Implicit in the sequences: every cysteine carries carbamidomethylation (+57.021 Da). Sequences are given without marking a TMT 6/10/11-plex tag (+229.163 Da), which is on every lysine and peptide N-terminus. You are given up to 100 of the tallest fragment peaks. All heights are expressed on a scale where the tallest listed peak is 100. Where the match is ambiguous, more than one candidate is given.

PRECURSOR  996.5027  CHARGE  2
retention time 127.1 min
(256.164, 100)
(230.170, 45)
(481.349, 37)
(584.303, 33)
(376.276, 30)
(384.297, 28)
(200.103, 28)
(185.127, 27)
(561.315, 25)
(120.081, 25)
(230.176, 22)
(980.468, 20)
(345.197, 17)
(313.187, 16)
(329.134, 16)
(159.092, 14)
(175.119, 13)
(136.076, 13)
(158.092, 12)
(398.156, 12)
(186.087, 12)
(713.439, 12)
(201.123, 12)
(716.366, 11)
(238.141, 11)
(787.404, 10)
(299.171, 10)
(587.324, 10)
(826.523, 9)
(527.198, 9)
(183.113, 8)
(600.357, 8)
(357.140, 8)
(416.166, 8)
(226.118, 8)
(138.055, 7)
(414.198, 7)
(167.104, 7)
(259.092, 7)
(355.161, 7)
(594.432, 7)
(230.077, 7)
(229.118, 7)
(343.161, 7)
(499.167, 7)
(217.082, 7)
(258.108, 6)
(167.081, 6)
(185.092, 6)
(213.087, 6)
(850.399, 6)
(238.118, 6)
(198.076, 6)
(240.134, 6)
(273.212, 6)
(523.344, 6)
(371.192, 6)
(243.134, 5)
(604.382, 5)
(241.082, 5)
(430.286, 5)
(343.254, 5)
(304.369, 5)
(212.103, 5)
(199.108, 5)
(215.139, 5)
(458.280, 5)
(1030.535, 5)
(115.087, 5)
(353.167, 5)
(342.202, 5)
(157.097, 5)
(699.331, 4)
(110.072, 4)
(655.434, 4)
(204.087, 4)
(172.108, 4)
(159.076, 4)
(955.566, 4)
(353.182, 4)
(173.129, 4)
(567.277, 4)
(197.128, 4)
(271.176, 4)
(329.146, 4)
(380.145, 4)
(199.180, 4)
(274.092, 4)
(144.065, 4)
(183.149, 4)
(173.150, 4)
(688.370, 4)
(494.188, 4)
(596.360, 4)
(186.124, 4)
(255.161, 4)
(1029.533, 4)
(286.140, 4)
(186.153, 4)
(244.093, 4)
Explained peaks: 175.119: y1 +R, 561.315: y4 +WSL, 345.197: b1 +D, 458.280: b2 +L, 587.324: b3 +E, 716.366: b4 +E, 787.404: b5 +A, 1029.533: b7 +LE, 158.092: y1-NH3, 271.176: y2-NH3, 430.286: a2, 688.370: a4, 159.092: immonium W, 230.170: cleaved tag, 1030.535: b7 iso1
Potential peptides:
  DLEEALEMGVDWSLR [90%]
Modified residues: only the fixed ones | Formula: C84[13C]4H139N20[15N]O29S | Calculated mass: 1990.9873 Da | Precursor mass error: +1.8 ppm | Matched intensity: 18% | Bond coverage: 8 of 14 | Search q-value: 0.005 | Measured neutral mass: 1990.991 Da | Residues the ladder does not order: L6-E7, M8-D11, W12-L14

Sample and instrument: Biological source: Homo sapiens. The sample: run type: fraction series; material: cells; fraction: 3. Proteins were proteolysed with trypsin. Recorded with HCD fragmentation (instrument: Q Exactive HF).